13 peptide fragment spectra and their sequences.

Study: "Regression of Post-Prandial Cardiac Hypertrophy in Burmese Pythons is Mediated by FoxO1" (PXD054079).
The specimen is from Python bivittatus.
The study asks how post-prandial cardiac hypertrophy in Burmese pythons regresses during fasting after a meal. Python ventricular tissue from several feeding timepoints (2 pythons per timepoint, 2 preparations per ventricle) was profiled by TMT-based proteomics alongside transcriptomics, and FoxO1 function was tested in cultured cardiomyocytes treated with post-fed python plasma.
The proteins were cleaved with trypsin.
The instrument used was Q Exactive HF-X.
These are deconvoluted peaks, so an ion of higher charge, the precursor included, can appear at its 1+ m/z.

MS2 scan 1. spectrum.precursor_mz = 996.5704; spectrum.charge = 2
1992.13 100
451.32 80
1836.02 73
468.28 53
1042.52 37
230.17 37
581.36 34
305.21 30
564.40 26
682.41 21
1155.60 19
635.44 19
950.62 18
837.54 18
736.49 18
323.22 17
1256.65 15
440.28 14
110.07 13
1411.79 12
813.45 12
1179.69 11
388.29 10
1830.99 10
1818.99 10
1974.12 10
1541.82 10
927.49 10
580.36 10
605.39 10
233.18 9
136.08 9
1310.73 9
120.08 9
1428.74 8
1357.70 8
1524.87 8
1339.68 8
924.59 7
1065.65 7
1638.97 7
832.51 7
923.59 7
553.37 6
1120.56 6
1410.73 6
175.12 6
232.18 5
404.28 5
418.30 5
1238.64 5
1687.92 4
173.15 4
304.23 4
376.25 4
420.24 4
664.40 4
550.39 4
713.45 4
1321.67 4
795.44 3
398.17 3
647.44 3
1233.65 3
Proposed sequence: [+304.2071]-YITMNDLTTALK[+304.2071] (prob. 99%)
Ions assigned:
y1 +K[+304.2071]: 451.32
y2 +L: 564.40
y3 +A: 635.44
y4 +T: 736.49
y5 +T: 837.54
y6 +L: 950.62
y7 +D: 1065.65
y8 +N: 1179.69
y9 +M: 1310.73
y10 +T: 1411.79
y11 +I: 1524.87
b1 +[+304.2071]-Y: 468.28
b2 +I: 581.36
b3 +T: 682.41
b4 +M: 813.45
b5 +N: 927.49
b6 +D: 1042.52
b7 +L: 1155.60
b8 +T: 1256.65
b9 +T: 1357.70
b10 +A: 1428.74
b11 +L: 1541.82
b3-H2O: 664.40
b4-H2O: 795.44
b8-H2O: 1238.64
b9-H2O: 1339.68
b10-H2O: 1410.73
a1: 440.28
a2: 553.37
parent: 1992.13
Imm-Y: 136.08
tag ion: 305.21

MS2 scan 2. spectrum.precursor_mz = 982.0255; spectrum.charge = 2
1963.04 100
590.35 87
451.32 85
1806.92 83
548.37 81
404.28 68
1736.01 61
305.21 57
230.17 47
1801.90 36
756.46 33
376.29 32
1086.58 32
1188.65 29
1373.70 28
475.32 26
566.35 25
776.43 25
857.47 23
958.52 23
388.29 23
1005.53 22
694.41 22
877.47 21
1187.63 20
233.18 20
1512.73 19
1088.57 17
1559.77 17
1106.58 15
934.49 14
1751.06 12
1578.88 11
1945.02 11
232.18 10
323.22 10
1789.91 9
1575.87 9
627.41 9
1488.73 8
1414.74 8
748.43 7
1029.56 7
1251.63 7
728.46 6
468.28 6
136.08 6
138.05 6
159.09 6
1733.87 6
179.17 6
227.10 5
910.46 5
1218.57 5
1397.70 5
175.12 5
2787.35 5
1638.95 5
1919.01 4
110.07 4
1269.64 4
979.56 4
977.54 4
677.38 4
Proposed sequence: [+304.2071]-VADWTGATYQDK[+304.2071] (prob. 99%)
Ions assigned:
y1 +K[+304.2071]: 451.32
y2 +D: 566.35
y3 +Q: 694.41
y4 +Y: 857.47
y5 +T: 958.52
y6 +A: 1029.56
y7 +G: 1086.58
y8 +T: 1187.63
y9 +W: 1373.70
y10 +D: 1488.73
y11 +A: 1559.77
b1 +[+304.2071]-V: 404.28
b2 +A: 475.32
b3 +D: 590.35
b4 +W: 776.43
b5 +T: 877.47
b6 +G: 934.49
b7 +A: 1005.53
b8 +T: 1106.58
b9 +Y: 1269.64
b10 +Q: 1397.70
b11 +D: 1512.73
y3-NH3: 677.38
b8-H2O: 1088.57
b9-H2O: 1251.63
a1: 376.29
a4: 748.43
a7: 977.54
parent: 1963.04
Imm-Y: 136.08
Imm-W: 159.09
tag ion: 305.21

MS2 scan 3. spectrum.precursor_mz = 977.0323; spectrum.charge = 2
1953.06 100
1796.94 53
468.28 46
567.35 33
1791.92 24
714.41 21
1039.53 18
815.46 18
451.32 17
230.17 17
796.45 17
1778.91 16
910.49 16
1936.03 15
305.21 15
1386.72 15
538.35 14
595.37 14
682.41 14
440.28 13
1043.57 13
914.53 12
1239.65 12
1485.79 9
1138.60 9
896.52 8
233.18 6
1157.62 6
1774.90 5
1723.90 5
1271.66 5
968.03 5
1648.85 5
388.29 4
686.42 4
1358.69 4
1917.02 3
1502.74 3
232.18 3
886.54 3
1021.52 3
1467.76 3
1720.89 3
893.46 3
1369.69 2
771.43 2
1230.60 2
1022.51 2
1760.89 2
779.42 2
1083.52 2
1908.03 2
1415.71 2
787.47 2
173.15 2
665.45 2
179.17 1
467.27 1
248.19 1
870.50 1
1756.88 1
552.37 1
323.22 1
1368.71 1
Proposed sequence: [+304.2071]-YVFTVENNSGSK[+304.2071] (prob. 99%)
Ions assigned:
y1 +K[+304.2071]: 451.32
y2 +S: 538.35
y3 +G: 595.37
y4 +S: 682.41
y5 +N: 796.45
y6 +N: 910.49
y7 +E: 1039.53
y8 +V: 1138.60
y9 +T: 1239.65
y10 +F: 1386.72
y11 +V: 1485.79
b1 +[+304.2071]-Y: 468.28
b2 +V: 567.35
b3 +F: 714.41
b4 +T: 815.46
b5 +V: 914.53
b6 +E: 1043.57
b7 +N: 1157.62
b8 +N: 1271.66
b9 +S: 1358.69
b10 +G: 1415.71
b11 +S: 1502.74
y5-NH3: 779.42
y6-NH3: 893.46
y7-H2O: 1021.52
y7-NH3: 1022.51
y10-H2O: 1368.71
y10-NH3: 1369.69
b5-H2O: 896.52
a1: 440.28
a3: 686.42
a4: 787.47
a5: 886.54
parent-H2O^2: 968.03
parent: 1953.06
tag ion: 305.21

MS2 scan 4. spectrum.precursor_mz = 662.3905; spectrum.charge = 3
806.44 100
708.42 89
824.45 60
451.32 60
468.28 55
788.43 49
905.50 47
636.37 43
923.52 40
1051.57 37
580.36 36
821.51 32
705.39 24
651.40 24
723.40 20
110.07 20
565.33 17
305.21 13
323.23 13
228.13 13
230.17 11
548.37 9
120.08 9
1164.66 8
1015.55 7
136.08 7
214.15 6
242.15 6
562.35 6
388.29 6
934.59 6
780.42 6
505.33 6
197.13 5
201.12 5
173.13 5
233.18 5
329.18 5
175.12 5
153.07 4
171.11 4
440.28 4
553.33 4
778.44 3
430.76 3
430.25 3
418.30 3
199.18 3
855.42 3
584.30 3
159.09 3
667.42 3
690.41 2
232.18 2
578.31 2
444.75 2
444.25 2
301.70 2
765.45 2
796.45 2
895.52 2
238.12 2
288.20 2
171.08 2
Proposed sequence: [+304.2071]-YPASTVQILGAEK[+304.2071] (prob. 99%)
Ions assigned:
y1 +K[+304.2071]: 451.32
y2 +E: 580.36
y3 +A: 651.40
y4 +G: 708.42
y5 +L: 821.51
y6 +I: 934.59
b1 +[+304.2071]-Y: 468.28
b2 +P: 565.33
b3 +A: 636.37
b4 +S: 723.40
b5 +T: 824.45
b6 +V: 923.52
b7 +Q: 1051.57
b8 +I: 1164.66
y2-H2O: 562.35
y4-H2O: 690.41
b4-H2O: 705.39
b5-H2O: 806.44
b6-H2O: 905.50
a1: 440.28
a5: 796.45
a6: 895.52
int(LG): 171.11
int(TV-CO): 173.13
int(TV): 201.12
int(QI-CO): 214.15
int(VQ): 228.13
int(QI): 242.15
int(TVQ): 329.18
int(PASTVQ): 584.30
Imm-Y: 136.08
tag ion: 305.21

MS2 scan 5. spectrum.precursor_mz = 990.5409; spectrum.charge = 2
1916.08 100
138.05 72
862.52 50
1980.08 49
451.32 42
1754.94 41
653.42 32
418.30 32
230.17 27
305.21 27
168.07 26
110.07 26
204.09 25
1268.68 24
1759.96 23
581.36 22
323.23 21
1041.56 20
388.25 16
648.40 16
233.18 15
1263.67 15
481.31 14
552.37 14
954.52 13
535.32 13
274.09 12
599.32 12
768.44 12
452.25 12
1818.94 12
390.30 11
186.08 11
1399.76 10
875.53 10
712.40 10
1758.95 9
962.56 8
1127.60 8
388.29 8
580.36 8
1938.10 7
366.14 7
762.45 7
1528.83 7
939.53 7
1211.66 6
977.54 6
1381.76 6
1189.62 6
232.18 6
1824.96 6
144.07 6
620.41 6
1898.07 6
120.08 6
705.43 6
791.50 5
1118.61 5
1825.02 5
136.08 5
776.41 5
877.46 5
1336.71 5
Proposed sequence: [+304.2071]-M[+15.9949]FIGGLSWDTTK[+304.2071] (prob. 99%)
Ions assigned:
y1 +K[+304.2071]: 451.32
y2 +T: 552.37
y3 +T: 653.42
y4 +D: 768.44
y5 +W: 954.52
y6 +S: 1041.56
y8 +GL: 1211.66
y9 +G: 1268.68
y10 +I: 1381.76
y11 +F: 1528.83
b1 +[+304.2071]-M[+15.9949]: 452.25
b2 +F: 599.32
b3 +I: 712.40
b6 +GGL: 939.53
b2-CH4SO: 535.32
b3-CH4SO: 648.40
b4-CH4SO: 705.43
b5-CH4SO: 762.45
b6-CH4SO: 875.53
b7-CH4SO: 962.56
b9-CH4SO: 1263.67
parent: 1980.08
Imm-F: 120.08
tag ion: 305.21

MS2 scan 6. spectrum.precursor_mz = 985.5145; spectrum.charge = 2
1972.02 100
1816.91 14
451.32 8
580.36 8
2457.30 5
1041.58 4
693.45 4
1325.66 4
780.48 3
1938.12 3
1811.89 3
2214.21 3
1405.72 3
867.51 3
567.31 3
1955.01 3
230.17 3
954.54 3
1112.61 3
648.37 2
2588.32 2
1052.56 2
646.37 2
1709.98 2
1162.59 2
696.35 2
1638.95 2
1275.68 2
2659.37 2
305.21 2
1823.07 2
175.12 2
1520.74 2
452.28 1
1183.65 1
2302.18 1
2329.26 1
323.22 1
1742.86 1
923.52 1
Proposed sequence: [+304.2071]-FDEILEASDGIMVAR (prob. 90%)
Ions assigned:
y1 +R: 175.12
y6: 646.37
b1 +[+304.2071]-F: 452.28
b2 +D: 567.31
b3 +E: 696.35
tag ion: 305.21

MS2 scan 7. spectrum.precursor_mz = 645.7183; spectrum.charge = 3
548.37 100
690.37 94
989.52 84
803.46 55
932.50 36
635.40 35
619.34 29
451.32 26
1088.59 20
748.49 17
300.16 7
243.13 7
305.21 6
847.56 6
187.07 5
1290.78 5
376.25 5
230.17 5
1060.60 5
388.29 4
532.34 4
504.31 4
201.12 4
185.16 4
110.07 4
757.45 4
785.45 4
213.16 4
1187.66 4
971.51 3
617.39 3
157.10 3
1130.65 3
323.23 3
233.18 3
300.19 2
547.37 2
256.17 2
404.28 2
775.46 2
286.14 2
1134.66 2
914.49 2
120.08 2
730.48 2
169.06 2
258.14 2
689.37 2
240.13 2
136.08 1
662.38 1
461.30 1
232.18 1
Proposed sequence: [+304.2071]-AQDALEGVVLSPK[+304.2071] (prob. 99%)
Ions assigned:
y1 +K[+304.2071]: 451.32
y2 +P: 548.37
y3 +S: 635.40
y4 +L: 748.49
y5 +V: 847.56
b1 +[+304.2071]-A: 376.25
b2 +Q: 504.31
b3 +D: 619.34
b4 +A: 690.37
b5 +L: 803.46
b6 +E: 932.50
b7 +G: 989.52
b8 +V: 1088.59
b9 +V: 1187.66
y3-H2O: 617.39
y4-H2O: 730.48
b5-H2O: 785.45
b6-H2O: 914.49
b7-H2O: 971.51
a4: 662.38
a5: 775.46
a8: 1060.60
int(GV): 157.10
int(VL-CO): 185.16
int(DA): 187.07
int(LS): 201.12
int(VL): 213.16
int(LE): 243.13
int(GVV): 256.17
int(EGV): 286.14
int(DAL): 300.16
int(VLS): 300.19
tag ion: 305.21

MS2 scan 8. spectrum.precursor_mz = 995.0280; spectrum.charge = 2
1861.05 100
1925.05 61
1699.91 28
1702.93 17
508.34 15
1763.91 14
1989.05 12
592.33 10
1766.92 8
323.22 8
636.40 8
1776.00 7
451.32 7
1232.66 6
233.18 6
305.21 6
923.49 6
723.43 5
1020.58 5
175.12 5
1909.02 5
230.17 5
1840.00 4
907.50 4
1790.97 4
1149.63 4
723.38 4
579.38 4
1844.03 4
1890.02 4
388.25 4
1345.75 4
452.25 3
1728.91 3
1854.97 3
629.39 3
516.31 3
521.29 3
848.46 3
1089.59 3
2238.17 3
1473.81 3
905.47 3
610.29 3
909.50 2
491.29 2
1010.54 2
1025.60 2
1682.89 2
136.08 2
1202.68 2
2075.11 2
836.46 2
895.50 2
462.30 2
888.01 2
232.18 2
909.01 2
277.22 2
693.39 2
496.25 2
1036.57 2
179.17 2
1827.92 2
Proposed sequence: [+304.2071]-M[+15.9949]QLM[+15.9949]ELAILNGTYR (prob. 90%)
Ions assigned:
y1 +R: 175.12
y4 +GTY: 496.25
y5 +N: 610.29
y6 +L: 723.38
y7 +I: 836.46
y8 +A: 907.50
y9 +L: 1020.58
y10 +E: 1149.63
b1 +[+304.2071]-M[+15.9949]: 452.25
b3 +QL: 693.39
y11-CH4SO: 1232.66
y12-CH4SO: 1345.75
y13-CH4SO: 1473.81
b2-CH4SO: 516.31
b3-CH4SO: 629.39
b5-CH4SO: 905.47
b7-CH4SO: 1089.59
b8-CH4SO: 1202.68
parent: 1989.05
Imm-Y: 136.08
tag ion: 305.21

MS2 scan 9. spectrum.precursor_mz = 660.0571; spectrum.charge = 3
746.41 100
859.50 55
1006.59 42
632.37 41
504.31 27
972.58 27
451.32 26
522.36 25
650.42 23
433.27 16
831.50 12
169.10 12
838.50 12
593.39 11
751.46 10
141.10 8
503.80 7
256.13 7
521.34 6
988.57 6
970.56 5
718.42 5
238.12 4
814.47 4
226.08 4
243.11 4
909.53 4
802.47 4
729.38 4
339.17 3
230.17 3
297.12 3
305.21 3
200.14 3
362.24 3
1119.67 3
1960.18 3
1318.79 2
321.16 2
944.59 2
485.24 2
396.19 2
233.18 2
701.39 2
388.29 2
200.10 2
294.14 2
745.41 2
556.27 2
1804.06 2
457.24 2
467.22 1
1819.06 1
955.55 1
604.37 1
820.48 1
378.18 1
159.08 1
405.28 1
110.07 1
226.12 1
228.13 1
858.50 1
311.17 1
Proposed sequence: [+304.2071]-GAAQNIIPASTGAAK[+304.2071] (prob. 99%)
Ions assigned:
y1 +K[+304.2071]: 451.32
y2 +A: 522.36
y3 +A: 593.39
y4 +G: 650.42
y5 +T: 751.46
y6 +S: 838.50
y7 +A: 909.53
y8 +P: 1006.59
y8^2: 503.80
y9 +I: 1119.67
b1 +[+304.2071]-G: 362.24
b2 +A: 433.27
b3 +A: 504.31
b4 +Q: 632.37
b5 +N: 746.41
b6 +I: 859.50
b7 +I: 972.58
y6-H2O: 820.48
y8-H2O: 988.57
b5-NH3: 729.38
b7-NH3: 955.55
a2: 405.28
a4: 604.37
a5: 718.42
a6: 831.50
a7: 944.59
int(PA-CO): 141.10
int(AS): 159.08
int(PA): 169.10
int(AQ): 200.10
int(NI-CO): 200.14
int(NI): 228.13
int(PAS-H2O): 238.12
int(QN): 243.11
int(PAS): 256.13
int(PASTGA): 485.24
tag ion: 305.21

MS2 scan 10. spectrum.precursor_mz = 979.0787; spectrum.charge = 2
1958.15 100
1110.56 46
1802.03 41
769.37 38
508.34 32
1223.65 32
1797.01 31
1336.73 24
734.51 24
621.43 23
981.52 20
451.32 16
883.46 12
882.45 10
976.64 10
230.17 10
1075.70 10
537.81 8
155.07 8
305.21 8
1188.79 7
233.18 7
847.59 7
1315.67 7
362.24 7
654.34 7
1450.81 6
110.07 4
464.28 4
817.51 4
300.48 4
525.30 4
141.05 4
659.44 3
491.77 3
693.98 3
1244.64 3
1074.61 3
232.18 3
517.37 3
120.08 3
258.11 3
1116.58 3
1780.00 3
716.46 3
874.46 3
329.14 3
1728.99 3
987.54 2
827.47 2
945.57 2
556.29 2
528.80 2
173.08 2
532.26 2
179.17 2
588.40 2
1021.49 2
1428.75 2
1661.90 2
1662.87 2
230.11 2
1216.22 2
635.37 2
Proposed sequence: [+304.2071]-GYEDIVEILLGK[+304.2071] (prob. 99%)
Ions assigned:
y1 +K[+304.2071]: 451.32
y2 +G: 508.34
y3 +L: 621.43
y4 +L: 734.51
y5 +I: 847.59
y6 +E: 976.64
y7 +V: 1075.70
y8 +I: 1188.79
b1 +[+304.2071]-G: 362.24
b2 +Y: 525.30
b3 +E: 654.34
b4 +D: 769.37
b5 +I: 882.45
b6 +V: 981.52
b7 +E: 1110.56
b8 +I: 1223.65
b9 +L: 1336.73
tag ion: 305.21

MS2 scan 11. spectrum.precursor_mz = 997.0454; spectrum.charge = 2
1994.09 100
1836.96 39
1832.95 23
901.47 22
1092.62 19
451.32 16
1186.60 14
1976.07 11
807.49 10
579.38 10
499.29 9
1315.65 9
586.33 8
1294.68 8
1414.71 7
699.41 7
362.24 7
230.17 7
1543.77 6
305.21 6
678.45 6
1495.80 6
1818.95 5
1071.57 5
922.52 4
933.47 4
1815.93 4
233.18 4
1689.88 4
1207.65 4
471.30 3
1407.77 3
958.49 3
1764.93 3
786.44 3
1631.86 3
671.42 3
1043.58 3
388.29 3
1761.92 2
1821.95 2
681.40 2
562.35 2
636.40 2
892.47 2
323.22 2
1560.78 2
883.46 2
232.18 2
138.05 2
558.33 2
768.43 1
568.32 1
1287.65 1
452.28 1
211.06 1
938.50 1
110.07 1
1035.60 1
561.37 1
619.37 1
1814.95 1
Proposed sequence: [+304.2071]-GHSLSDGLDEVQK[+304.2071] (prob. 99%)
Ions assigned:
y1 +K[+304.2071]: 451.32
y2 +Q: 579.38
y3 +V: 678.45
y4 +E: 807.49
y5 +D: 922.52
y6 +L: 1035.60
y7 +G: 1092.62
y8 +D: 1207.65
y9 +S: 1294.68
y10 +L: 1407.77
y12 +HS: 1631.86
b1 +[+304.2071]-G: 362.24
b2 +H: 499.29
b3 +S: 586.33
b4 +L: 699.41
b5 +S: 786.44
b6 +D: 901.47
b7 +G: 958.49
b8 +L: 1071.57
b9 +D: 1186.60
b10 +E: 1315.65
b11 +V: 1414.71
y2-H2O: 561.37
y2-NH3: 562.35
b3-H2O: 568.32
b4-H2O: 681.40
b5-H2O: 768.43
b6-H2O: 883.46
a2: 471.30
a3: 558.33
a4: 671.42
a8: 1043.58
a10: 1287.65
Imm-H: 110.07
tag ion: 305.21

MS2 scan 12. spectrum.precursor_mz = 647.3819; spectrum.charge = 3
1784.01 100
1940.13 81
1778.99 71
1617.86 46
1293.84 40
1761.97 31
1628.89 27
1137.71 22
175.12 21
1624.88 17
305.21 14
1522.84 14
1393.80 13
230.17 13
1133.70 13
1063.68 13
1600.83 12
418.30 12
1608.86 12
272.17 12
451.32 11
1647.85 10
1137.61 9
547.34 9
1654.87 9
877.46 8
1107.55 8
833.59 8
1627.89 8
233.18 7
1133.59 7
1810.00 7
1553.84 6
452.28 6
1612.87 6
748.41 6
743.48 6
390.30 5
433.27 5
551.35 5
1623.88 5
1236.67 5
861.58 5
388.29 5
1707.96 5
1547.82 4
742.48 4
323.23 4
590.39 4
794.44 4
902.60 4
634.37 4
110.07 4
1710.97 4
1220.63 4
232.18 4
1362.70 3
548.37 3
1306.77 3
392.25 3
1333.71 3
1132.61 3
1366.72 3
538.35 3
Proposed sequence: [+304.2071]-LESNETELLK[+304.2071]R (prob. 99%)
Ions assigned:
y1 +R: 175.12
y4 +LLK[+304.2071]: 833.59
y6 +TE: 1063.68
y8 +NE: 1306.77
y9 +S: 1393.80
y10 +E: 1522.84
b1 +[+304.2071]-L: 418.30
b2 +E: 547.34
b3 +S: 634.37
b4 +N: 748.41
b5 +E: 877.46
b7 +TE: 1107.55
b8 +L: 1220.63
b9 +L: 1333.71
y2-NH3: 590.39
a1: 390.30
parent: 1940.13
tag ion: 305.21

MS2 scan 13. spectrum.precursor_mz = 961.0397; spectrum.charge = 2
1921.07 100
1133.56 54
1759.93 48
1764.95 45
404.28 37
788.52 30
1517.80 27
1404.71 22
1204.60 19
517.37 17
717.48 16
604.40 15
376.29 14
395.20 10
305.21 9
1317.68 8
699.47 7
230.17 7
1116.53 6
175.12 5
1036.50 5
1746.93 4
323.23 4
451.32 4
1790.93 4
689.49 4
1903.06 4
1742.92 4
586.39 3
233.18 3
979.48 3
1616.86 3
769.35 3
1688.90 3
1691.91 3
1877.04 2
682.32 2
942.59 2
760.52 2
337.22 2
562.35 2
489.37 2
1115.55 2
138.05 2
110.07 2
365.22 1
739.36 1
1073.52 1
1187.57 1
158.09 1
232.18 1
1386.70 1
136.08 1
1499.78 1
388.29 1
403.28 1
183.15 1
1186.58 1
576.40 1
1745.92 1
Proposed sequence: [+304.2071]-VISLAPGPISGTEGYR (prob. 99%)
Ions assigned:
y1 +R: 175.12
y3 +GY: 395.20
y6 +GTE: 682.32
y7 +S: 769.35
y9 +PI: 979.48
y10 +G: 1036.50
y11 +P: 1133.56
y12 +A: 1204.60
y13 +L: 1317.68
y14 +S: 1404.71
y15 +I: 1517.80
b1 +[+304.2071]-V: 404.28
b2 +I: 517.37
b3 +S: 604.40
b4 +L: 717.48
b5 +A: 788.52
b7 +PG: 942.59
y1-NH3: 158.09
y11-H2O: 1115.55
y11-NH3: 1116.53
y12-H2O: 1186.58
y12-NH3: 1187.57
y14-H2O: 1386.70
y15-H2O: 1499.78
b3-H2O: 586.39
b4-H2O: 699.47
a1: 376.29
a2: 489.37
a3: 576.40
a4: 689.49
a5: 760.52
parent: 1921.07
int(PGPI): 365.22
Imm-Y: 136.08
tag ion: 305.21